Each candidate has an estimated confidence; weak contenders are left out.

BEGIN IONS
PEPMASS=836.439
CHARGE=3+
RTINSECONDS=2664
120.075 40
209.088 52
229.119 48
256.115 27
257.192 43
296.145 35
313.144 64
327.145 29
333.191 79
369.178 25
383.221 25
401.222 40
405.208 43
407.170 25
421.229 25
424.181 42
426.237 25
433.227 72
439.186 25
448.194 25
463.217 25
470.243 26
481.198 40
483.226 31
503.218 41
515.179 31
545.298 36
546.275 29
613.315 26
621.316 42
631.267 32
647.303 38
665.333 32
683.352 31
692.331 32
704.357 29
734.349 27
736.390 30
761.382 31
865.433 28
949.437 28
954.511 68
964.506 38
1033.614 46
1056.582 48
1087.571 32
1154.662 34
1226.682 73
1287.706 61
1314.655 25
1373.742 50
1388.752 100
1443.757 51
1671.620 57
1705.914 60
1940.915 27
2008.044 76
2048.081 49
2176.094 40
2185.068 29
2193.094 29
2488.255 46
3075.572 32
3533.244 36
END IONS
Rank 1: EPSQGTTTFAVTSILRVAAEDWK, probability 0.90
Mods: none
Chemical formula: C111H175N29O37
Theoretical neutral mass: 2506.2704 Da
Explained intensity: 29%
Bond coverage: 7 of 22
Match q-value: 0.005
From protein: Immunoglobulin heavy constant alpha 1 (IGHA1, P01876)
Protein's organism: Homo sapiens
Ion assignments:
ion	m/z
b(2)-H2O+	209.088
int(PSQ)	313.144
y(2)+	333.191
b(4)-H2O+	424.181
b(5)-H2O+	481.198
y(5)-NH3+	631.267
b(9)+	949.437
y(17)++	954.511
y(9)+	1087.571
y(11)+	1287.706
y(12)+	1388.752
y(15)+	1705.914
y(19)-H2O+	2048.081
y(20)-H2O+	2176.094

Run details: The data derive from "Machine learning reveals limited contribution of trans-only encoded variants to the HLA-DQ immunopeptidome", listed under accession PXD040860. Sample species: Homo sapiens. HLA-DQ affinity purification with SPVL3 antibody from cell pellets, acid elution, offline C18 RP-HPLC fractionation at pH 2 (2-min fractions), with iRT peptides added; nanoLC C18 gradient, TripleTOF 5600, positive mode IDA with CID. Conditions of this sample: run type: fraction series; strain: IHW09013; material: HLA-homozygous B lymphoblastoid cells; medium: RPMI with 15% fetal bovine serum and sodium pyruvate; extract: HLA-DQ-bound peptides (SPVL3 antibody affinity eluate); fraction: RP-HPLC fraction 27. Undigested sample; no protease applied. The data come from TripleTOF 5600.